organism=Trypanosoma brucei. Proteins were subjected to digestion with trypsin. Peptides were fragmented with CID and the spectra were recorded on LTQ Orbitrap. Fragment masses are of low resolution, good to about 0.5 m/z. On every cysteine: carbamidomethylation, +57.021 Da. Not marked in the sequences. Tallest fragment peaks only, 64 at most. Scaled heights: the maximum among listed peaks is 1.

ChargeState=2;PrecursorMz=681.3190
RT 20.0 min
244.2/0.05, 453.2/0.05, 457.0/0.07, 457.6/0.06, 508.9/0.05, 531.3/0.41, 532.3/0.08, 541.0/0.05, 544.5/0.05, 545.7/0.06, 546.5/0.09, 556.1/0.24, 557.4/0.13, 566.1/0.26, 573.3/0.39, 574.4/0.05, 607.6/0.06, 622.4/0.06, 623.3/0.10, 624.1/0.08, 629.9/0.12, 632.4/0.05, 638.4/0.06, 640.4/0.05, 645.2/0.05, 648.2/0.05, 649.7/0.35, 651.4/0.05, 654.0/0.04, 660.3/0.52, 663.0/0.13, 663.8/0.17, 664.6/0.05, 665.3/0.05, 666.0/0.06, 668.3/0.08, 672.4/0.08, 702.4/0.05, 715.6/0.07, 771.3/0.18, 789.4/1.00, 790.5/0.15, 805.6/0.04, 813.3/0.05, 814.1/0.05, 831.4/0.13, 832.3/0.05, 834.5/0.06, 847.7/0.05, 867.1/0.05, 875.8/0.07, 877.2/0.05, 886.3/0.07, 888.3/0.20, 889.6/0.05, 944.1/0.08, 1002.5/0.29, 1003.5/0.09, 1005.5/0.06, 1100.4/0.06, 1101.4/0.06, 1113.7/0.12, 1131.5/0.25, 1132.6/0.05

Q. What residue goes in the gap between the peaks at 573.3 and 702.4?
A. The gap equals 129.1 and corresponds to glutamate (E), which has a residue mass of 129.0.

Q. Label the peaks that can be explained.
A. 531.3 [y5]; 660.3 [y6]; 789.4 [y7]; 888.3 [y8]; 1002.5 [y9]; 1131.5 [y10]; 573.3 [b5]; 702.4 [b6]; 831.4 [b7]; 1100.4 [b10]; 244.2 [y2-18]; 557.4 [y10-18^2]; 556.1 [b5-17]; 813.3 [b7-18]; 672.4 [precursor-18^2]; 532.3 [y5 iso1]; 574.4 [b5 iso1]; 790.5 [y7 iso1]; 832.3 [b7 iso1]; 1003.5 [y9 iso1]; 1132.6 [y10 iso1]

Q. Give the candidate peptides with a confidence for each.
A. MVENVEEPTADK
Certainty: 0.99

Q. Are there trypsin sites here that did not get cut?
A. None.

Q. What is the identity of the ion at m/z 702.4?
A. The ion b6 accounts for m/z 702.4: the first 6 residues (MVENVE), charge 1+.